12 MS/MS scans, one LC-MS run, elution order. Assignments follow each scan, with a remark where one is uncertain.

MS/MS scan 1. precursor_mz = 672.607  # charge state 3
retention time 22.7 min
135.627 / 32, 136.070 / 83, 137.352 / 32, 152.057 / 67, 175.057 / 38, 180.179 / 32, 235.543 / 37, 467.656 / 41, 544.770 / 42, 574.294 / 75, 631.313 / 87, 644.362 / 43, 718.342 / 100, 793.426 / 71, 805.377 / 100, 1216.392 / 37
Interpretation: GSSGS[Phospho]PAHAESYSSGGGGQQK
Match confidence: 35%
Runners-up: GSSGSPAHAES[Phospho]YSSGGGGQQK, probability 10%; GSS[Phospho]GSPAHAESYSSGGGGQQK, probability 5%; GS[Phospho]SGSPAHAESYSSGGGGQQK, probability 5%
Precursor neutral mass: 2014.799 Da
Interpreted peaks, taking the likeliest candidate: 574.29 (y(6)); 631.31 (y(7)); 718.34 (y(8)); 805.38 (y(9))

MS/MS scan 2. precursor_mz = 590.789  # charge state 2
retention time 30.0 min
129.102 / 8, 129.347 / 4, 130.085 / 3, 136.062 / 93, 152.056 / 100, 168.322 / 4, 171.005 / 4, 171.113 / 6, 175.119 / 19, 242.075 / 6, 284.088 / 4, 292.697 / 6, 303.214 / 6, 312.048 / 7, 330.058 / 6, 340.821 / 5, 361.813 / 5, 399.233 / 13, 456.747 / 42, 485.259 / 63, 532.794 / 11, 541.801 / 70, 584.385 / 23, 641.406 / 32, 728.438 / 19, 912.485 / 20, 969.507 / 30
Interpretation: LGDS[Phospho]SGPALKR
Match confidence: 98%
Runners-up: none
Chemical formula: C46H82N15O19P
Protein match: Septin-9 (SEPTIN9, Q9UHD8)
Precursor neutral mass: 1179.563 Da
Interpreted peaks: 175.12 (y(1)); 303.21 (y(2)); 584.39 (y(5)); 292.70 (y(5) 2+); 641.41 (y(6)); 728.44 (y(7)); 171.11 (b(2)); 399.23 (y(8)-H3PO4 2+); 912.49 (y(9)-H3PO4); 456.75 (y(9)-H3PO4 2+); 969.51 (y(10)-H3PO4); 485.26 (y(10)-H3PO4 2+); 541.80 (precursor-H3PO4 2+)

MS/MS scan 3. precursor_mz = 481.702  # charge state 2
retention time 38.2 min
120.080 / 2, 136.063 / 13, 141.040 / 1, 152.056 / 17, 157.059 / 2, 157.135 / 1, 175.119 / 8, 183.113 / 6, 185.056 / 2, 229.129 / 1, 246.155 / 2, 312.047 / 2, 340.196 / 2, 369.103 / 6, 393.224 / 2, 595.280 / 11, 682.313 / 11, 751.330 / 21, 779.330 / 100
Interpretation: LS[Phospho]SDSFAR
Match confidence: 99%
Runners-up: none
Chemical formula: C37H60N11O17P
Protein match: Bcl-2-like protein 12 (BCL2L12, Q9HB09)
Precursor neutral mass: 961.389 Da
Interpreted peaks: 175.12 (y(1)); 246.16 (y(2)); 393.22 (y(3)); 595.28 (y(5)); 682.31 (y(6)); 229.13 (y(2)-NH3); 751.33 (y(7)-H3PO4); 183.11 (b(2)-H3PO4); 120.08 (F immonium)

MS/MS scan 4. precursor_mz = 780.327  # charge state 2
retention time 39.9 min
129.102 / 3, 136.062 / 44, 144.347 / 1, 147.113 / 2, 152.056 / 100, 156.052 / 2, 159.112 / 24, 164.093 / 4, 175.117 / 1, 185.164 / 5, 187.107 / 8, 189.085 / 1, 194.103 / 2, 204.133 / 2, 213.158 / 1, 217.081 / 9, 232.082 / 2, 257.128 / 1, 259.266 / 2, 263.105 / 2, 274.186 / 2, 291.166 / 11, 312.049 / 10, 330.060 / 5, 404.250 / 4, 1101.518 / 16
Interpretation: SVSEINS[Phospho]DDELSGK
Match confidence: 65%
Runners-up: SVS[Phospho]EINSDDELSGK, probability 20%
Protein match: TATA element modulatory factor (TMF1, P82094)
Precursor neutral mass: 1558.639 Da
Interpreted peaks, taking the likeliest candidate: 147.11 (y(1)); 204.13 (y(2)); 291.17 (y(3)); 404.25 (y(4)); 187.11 (b(2)); 129.10 (y(1)-H2O); 159.11 (a(2))

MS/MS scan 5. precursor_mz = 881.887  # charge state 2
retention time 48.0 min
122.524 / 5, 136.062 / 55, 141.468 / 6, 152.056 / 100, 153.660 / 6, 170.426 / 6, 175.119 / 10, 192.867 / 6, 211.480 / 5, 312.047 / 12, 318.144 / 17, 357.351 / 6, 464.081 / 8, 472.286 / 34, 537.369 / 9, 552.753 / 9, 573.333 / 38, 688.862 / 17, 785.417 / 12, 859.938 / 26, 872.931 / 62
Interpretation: FSTYSQS[Phospho]PPDTPSLR
Match confidence: 75%
Runners-up: FSTYS[Phospho]QSPPDTPSLR, probability 10%
Protein match: Rho family-interacting cell polarization regulator 1 (RIPOR1, Q6ZS17)
Precursor neutral mass: 1761.759 Da
Interpreted peaks, taking the likeliest candidate: 175.12 (y(1)); 472.29 (y(4)); 573.33 (y(5)); 785.42 (y(7)); 318.14 (b(3)-H2O)

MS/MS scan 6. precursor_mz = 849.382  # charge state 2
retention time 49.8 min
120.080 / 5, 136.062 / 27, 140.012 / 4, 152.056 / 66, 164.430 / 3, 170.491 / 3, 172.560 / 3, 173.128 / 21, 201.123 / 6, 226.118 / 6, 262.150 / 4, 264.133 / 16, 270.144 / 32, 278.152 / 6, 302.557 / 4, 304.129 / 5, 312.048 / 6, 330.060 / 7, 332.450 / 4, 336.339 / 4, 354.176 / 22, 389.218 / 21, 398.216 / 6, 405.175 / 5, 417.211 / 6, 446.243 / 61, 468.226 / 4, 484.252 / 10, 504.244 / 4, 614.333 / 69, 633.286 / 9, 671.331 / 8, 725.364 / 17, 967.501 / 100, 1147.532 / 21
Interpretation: SLSFS[Phospho]EPQQPAPAMK
Match confidence: 45%
Runners-up: SLS[Phospho]FSEPQQPAPAMK, probability 40%
Protein match: Zinc finger protein 395 (ZNF395, Q9H8N7)
Precursor neutral mass: 1696.749 Da
Interpreted peaks, taking the likeliest candidate: 278.15 (y(2)); 446.24 (y(4)); 614.33 (y(6)); 967.50 (y(9)); 484.25 (y(9) 2+); 201.12 (b(2)); 725.36 (y(7)-NH3); 270.14 (b(3)-H2O); 417.21 (b(4)-H2O); 504.24 (b(5)-H3PO4); 633.29 (b(6)-H3PO4); 173.13 (a(2)); 226.12 (internal-PQ); 354.18 (internal-PQQ); 468.23 (internal-PAPAM); 120.08 (F immonium)

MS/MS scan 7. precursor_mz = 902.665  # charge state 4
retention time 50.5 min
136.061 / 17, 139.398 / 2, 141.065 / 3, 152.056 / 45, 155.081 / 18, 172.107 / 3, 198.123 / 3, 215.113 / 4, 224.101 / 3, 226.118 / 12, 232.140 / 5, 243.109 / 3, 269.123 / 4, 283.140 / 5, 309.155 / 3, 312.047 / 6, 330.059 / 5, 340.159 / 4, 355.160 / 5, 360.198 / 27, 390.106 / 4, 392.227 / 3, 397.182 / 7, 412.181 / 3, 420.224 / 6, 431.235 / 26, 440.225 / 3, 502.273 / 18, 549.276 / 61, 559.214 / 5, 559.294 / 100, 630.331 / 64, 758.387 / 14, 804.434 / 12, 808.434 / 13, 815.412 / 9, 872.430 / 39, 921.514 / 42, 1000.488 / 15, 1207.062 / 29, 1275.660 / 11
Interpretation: ESPRPLQLPGAEGPAIS[Phospho]DGEEGGGEPGAGGGAAGAAGAGR
Match confidence: 90%
Runners-up: none
Chemical formula: C145H232N47O59P
Protein match: La-related protein 1 (LARP1, Q6PKG0)
Precursor neutral mass: 3606.631 Da
Interpreted peaks: 232.14 (y(2)); 360.20 (y(4)); 431.24 (y(5)); 502.27 (y(6)); 559.29 (y(7)); 630.33 (y(8)); 758.39 (y(10)); 815.41 (y(11)); 872.43 (y(12)); 1000.49 (y(14)); 549.28 (y(15) 2+); 808.43 (b(7)); 921.51 (b(8)); 1275.66 (b(12)); 215.11 (y(2)-NH3); 1207.06 (b(25)-H3PO4 2+); 155.08 (internal-PG); 226.12 (internal-PGA); 243.11 (internal-GAGG); 283.14 (internal-PGAG); 340.16 (internal-PGAGG); 355.16 (internal-PGAE); 397.18 (internal-PGAGGG); 412.18 (internal-PGAEG)

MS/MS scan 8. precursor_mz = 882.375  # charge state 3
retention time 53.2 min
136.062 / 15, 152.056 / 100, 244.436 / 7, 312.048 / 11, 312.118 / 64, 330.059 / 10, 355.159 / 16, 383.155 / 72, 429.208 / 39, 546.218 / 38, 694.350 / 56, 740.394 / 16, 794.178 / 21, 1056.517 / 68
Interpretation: no confident match
Precursor neutral mass: 2644.103 Da

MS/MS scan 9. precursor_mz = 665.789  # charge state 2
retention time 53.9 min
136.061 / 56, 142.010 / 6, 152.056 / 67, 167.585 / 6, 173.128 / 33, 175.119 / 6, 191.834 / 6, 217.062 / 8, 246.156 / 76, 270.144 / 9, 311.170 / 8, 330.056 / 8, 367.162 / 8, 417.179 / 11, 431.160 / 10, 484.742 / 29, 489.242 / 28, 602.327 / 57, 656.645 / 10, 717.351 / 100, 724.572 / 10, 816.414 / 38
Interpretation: SLS[Phospho]M[Oxidation]VDLQDAR
Match confidence: 50%
Runners-up: S[Phospho]LSM[Oxidation]VDLQDAR, probability 50%
Protein match: Disabled homolog 2-interacting protein (DAB2IP, Q5VWQ8)
Precursor neutral mass: 1329.563 Da
Interpreted peaks, taking the likeliest candidate: 175.12 (y(1)); 246.16 (y(2)); 489.24 (y(4)); 602.33 (y(5)); 717.35 (y(6)); 816.41 (y(7)); 270.14 (b(3)-H3PO4); 417.18 (b(4)-H3PO4); 173.13 (a(2))

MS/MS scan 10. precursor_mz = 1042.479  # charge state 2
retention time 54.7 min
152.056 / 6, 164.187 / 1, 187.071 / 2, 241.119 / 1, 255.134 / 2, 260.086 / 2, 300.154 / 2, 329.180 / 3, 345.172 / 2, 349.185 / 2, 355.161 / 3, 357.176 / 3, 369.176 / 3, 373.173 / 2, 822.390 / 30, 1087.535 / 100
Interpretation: DALGDSLQVPVS[Phospho]PSSTTSSR
Match confidence: 90%
Runners-up: none
Chemical formula: C82H139N24O37P
Protein match: PALM2-AKAP2 fusion protein (PALM2AKAP2, Q9Y2D5)
Precursor neutral mass: 2082.943 Da
Interpreted peaks: 349.19 (y(3)); 822.39 (y(8)); 187.07 (b(2)); 300.15 (b(3)); 357.18 (b(4)); 1087.54 (y(11)-H3PO4); 329.18 (a(4)); 260.09 (internal-GDS); 373.17 (internal-LGDS)

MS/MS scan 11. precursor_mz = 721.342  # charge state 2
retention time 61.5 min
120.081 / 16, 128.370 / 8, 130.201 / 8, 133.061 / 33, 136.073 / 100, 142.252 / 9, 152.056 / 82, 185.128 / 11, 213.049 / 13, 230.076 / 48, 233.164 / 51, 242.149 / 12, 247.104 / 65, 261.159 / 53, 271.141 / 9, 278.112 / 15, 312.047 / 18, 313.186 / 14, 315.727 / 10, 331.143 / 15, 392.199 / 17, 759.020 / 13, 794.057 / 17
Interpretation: LFMAQALQEYNN
Match confidence: 90%
Runners-up: none
Chemical formula: C64H96N16O20S
Protein match: Eukaryotic translation initiation factor 3 subunit H (EIF3H, O15372)
Precursor neutral mass: 1440.669 Da
Interpreted peaks: 133.06 (y(1)); 247.10 (y(2)); 261.16 (b(2)); 392.20 (b(3)); 230.08 (y(2)-NH3); 233.16 (a(2)); 185.13 (internal-AL); 242.15 (internal-LQ); 271.14 (internal-AQA); 278.11 (internal-YN); 313.19 (internal-QAL); 331.14 (internal-MAQ); 120.08 (F immonium); 136.07 (Y immonium)

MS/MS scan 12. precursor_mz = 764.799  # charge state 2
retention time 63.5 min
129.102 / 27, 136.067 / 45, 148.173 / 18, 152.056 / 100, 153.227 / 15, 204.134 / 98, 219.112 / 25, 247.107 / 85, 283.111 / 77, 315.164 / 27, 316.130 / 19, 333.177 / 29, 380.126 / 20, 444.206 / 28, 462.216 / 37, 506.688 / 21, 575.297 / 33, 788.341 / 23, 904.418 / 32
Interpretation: M[Oxidation]YS[Phospho]FDDVLEEGK
Match confidence: 98%
Runners-up: none
Chemical formula: C63H94N13O27PS
Protein match: LIM domain only protein 7 (LMO7, Q8WWI1)
Precursor neutral mass: 1527.583 Da
Interpreted peaks: 204.13 (y(2)); 333.18 (y(3)); 462.22 (y(4)); 575.30 (y(5)); 904.42 (y(8)); 129.10 (y(1)-H2O); 315.16 (y(3)-H2O); 444.21 (y(4)-H2O); 247.11 (b(2)-CH4SO); 380.13 (b(3)-H3PO4); 283.11 (a(2))

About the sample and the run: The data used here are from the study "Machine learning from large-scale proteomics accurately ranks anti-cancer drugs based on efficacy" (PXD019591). The sample comes from Homo sapiens. Experimental condition: material: cancer cell line. Proteolysis: trypsin. Acquisition instrument: Q Exactive Plus.